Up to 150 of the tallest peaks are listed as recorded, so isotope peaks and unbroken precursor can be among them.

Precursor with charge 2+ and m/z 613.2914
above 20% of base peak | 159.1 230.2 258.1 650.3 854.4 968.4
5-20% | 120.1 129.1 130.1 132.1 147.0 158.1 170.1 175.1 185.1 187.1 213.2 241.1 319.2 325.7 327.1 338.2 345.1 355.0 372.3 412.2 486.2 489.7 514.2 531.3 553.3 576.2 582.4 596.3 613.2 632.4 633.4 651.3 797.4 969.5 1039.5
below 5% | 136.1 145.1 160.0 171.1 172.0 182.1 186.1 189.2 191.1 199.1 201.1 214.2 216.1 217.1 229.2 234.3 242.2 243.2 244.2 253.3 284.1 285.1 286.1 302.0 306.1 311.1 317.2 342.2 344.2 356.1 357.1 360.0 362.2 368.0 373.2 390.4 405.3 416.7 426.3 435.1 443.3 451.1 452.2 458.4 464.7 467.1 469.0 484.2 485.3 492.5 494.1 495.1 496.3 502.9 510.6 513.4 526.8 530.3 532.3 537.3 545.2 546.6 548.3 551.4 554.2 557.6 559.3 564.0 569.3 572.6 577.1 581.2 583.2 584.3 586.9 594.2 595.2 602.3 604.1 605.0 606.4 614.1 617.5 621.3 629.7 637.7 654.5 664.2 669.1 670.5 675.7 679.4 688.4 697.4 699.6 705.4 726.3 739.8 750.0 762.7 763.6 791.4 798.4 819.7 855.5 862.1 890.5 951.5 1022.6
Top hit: WANGFPTNYR, 0.99
PTMs: none | Elemental formula: C57H76N16O15 | Theoretical neutral mass: 1224.5676 Da | Precursor error: +0.5 ppm | Share of listed intensity explained: 38% | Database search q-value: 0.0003 | Neutral mass: 1224.568 Da | Order taken from the database: none
Annotation:
- imm. F, 120.1
- imm. Y, 136.1
- y1-NH3, 158.1
- y1, 175.1
- a2, 230.2
- b2-NH3, 241.1
- b2, 258.1
- y5²⁺, 325.7
- y2, 338.2
- a3, 344.2
- b4-NH3, 412.2
- y3, 452.2
- y4, 553.3
- b5, 576.2
- y5, 650.3
- y5 M+1, 651.3
- y6, 797.4
- y6 M+1, 798.4
- y7, 854.4
- y7 M+1, 855.5
- y8, 968.4
- y8 M+1, 969.5
- y9, 1039.5

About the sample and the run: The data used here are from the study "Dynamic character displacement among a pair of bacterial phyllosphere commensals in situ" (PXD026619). Species listed for the study: Rhizobium sp. Leaf68 and Sphingomonas sp. Leaf257. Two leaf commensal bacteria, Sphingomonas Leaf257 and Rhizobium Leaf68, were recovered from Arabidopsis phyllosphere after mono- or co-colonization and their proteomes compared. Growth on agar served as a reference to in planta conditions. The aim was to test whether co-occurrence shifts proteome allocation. Proteins were cut into peptides with trypsin. These are HCD spectra acquired on Orbitrap Fusion. Fragment tolerance: 0.5 m/z.